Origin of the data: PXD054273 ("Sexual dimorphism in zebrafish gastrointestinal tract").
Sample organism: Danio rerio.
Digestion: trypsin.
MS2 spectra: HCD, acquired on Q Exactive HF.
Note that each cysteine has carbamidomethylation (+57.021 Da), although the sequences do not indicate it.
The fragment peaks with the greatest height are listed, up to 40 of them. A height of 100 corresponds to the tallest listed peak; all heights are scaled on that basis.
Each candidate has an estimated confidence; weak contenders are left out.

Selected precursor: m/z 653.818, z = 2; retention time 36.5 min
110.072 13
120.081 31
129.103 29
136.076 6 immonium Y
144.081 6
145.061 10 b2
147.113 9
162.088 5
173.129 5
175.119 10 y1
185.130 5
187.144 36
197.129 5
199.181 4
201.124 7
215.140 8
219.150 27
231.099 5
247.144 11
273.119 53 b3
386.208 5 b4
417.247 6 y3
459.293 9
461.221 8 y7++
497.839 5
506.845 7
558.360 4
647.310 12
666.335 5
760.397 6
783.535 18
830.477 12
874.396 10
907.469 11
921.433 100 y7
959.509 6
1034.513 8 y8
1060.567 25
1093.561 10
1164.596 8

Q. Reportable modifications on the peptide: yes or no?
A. The answer is no.

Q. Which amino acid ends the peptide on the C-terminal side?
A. Residue: arginine (R).

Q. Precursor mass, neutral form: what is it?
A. By the relation M = (m/z − 1.00728) × 2, M is 1305.621 Da.

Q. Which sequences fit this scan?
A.
1. SGQIPYEDIER - 0.99